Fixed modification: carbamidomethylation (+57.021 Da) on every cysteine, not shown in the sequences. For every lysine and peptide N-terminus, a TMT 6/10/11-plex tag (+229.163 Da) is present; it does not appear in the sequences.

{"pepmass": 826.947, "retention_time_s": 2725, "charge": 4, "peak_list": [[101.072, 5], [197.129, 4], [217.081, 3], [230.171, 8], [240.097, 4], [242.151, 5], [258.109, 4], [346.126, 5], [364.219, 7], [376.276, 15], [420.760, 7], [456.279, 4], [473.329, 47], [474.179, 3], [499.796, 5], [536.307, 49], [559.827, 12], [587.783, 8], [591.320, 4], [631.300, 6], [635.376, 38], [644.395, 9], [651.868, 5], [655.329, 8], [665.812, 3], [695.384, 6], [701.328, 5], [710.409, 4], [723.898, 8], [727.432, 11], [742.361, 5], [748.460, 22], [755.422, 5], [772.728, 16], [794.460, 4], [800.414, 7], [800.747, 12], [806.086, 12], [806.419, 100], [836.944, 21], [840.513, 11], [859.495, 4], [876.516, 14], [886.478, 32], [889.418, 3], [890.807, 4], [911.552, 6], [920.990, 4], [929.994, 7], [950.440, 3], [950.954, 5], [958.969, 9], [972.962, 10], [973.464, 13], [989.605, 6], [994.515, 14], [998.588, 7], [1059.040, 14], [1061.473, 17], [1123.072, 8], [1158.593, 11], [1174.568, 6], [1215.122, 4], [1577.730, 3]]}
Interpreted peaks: 376.276 y1 +K, 536.307 y2 +C, 635.376 y3 +V, 748.460 y4 +L, 876.516 y5 +Q, 989.605 b5, 559.827 b6++ +E, 651.868 b8++ +PS, 695.384 b9++ +S, 723.898 b10++ +G, 836.944 b12++ +PE, 886.478 b13++ +V, 929.994 b14++ +S, 994.515 b15++ +E, 1059.040 b16++ +E, 1123.072 b17++ +Q, 1158.593 b18++ +A, 1215.122 b19++ +L, 859.495 y5-NH3, 920.990 b14-H2O++, 217.081 SE internal, 240.097 EQ-H2O internal, 242.151 LQ internal, 258.109 EQ internal, 346.126 SEE internal, 101.072 Q immonium, 230.171 tag ion
Candidate sequences: {"SLSDKEPSSGPEVSEEQALQLVCK": "high"}
Modified residues: only the fixed ones; Formula: C133[13C]12H241N32[15N]3O49S; Monoisotopic mass: 3303.7477 Da; Share of listed intensity explained: 46%; Bonds covered: 17 of 23; Observed mass: 3303.759 Da; Residues the ladder does not order: S1-K5, P7-S8, P11-E12

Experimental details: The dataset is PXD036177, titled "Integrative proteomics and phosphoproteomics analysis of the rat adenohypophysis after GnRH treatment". The sample derives from Rattus norvegicus. The sample: material: adenohypophysis; multiplexed conditions: negative control and GnRH (gonadorelin) treated. Peptides were generated by digestion with trypsin. Instrument and fragmentation method: Q Exactive HF, HCD.